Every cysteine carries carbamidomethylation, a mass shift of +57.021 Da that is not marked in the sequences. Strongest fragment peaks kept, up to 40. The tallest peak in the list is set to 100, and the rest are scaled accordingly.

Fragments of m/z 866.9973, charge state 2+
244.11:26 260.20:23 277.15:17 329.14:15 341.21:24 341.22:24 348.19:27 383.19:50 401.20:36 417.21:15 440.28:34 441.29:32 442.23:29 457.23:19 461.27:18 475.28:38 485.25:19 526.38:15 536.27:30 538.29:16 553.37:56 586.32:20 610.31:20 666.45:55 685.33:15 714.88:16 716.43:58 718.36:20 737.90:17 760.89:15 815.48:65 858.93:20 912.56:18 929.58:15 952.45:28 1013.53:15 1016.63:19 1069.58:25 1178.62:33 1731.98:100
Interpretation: IYAIEQSLVQLSQLK - 99%
PTMs: none | Calculated monoisotopic mass: 1731.9771 Da | Matched intensity: 23% | Bonds covered: 8 of 14 | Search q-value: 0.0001 | Organism: Saccharomyces cerevisiae | Stretches of unproven order: I1-Y2, E5-Q6, S7-L8, Q10-L11, S12-Q13, L14-K15
Fragment annotation:
260.20  y2
277.15  b2
348.19  b3
461.27  b4
475.28  y4
716.43  y6
718.36  b6
815.48  y7

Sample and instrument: This sample is of Saccharomyces cerevisiae origin. The sample: strain: BY4741; material: isolated vacuoles; genotype: vps35 deletion; time: stationary phase. Digestion protease: trypsin. The experiment used timsTOF Pro as its mass spectrometer.